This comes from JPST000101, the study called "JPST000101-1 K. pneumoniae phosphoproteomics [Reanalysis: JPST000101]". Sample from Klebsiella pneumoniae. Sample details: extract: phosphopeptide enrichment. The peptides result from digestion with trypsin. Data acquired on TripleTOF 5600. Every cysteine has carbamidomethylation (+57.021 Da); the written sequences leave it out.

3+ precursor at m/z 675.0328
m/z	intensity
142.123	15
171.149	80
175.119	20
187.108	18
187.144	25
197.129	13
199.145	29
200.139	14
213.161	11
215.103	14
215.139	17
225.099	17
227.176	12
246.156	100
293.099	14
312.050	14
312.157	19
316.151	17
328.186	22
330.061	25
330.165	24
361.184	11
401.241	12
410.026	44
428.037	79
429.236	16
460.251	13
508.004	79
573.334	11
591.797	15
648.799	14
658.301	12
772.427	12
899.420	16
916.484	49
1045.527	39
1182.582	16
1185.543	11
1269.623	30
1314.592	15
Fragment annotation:
y_1 +R 175.119
y_2 +A 246.156
y_3 +D 361.184
y_4 +V 460.251
y_5 +I 573.334
y_7 +AQ 772.427
y_9 +GS 916.484
y_10 +E 1045.527
y_11 +H 1182.582
y_11^2 591.797
y_12 +S 1269.623
b_2 +LT 215.139
b_3 +D 330.165
b_4 +V 429.236
b_2-H2O 197.129
b_3-H2O 312.157
a_2 187.144
a_4 401.241
internal-VS 187.108
internal-VL 213.161
internal-DV 215.103
internal-SH 225.099
internal-LL 227.176
internal-TDV 316.151
internal-DVL 328.186
Peptide call: LTDVLLVSHEGSAQIVDAR
Assignment confidence: 90%
Modified residues: none | Calculated mass: 2022.0746 Da | Error: +1.0 ppm | Explained intensity: 54% | Bonds covered: 13 of 18